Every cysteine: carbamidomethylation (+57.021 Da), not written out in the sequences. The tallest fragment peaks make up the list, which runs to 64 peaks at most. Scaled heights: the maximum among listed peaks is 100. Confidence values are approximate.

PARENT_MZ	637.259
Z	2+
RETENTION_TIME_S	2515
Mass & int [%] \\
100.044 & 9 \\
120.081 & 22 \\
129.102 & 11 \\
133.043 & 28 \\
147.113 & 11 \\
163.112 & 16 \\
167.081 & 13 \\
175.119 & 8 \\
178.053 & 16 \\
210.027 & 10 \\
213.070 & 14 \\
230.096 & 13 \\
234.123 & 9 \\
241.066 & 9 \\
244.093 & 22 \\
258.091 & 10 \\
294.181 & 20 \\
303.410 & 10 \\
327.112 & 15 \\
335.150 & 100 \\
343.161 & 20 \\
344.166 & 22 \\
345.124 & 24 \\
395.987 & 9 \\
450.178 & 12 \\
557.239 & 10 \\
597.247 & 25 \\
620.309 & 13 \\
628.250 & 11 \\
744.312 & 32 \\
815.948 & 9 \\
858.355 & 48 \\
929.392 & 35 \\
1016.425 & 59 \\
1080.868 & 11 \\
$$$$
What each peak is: y2 (335.150) | y8 (1016.425) | y6 (858.355) | y7 (929.392) | y5 (744.312) | a1 (133.043) | y4 (597.247) | b3 (345.124) | imm(F) (120.081) | b3-H2O (327.112) | a2 (230.096) | y3 (450.178) | p-H2O^2 (628.250) | b2 (258.091) | y9^2 (557.239) | y1 (175.119)
ID: CPSANFFDCR
Probability correct: 0.99
Share of listed intensity explained: 64%
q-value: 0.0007
Termini: one end was not made by the enzyme
Residues whose order the peaks leave open: none

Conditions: The peptides result from digestion with trypsin. Fragmentation by HCD; spectra measured on Q Exactive.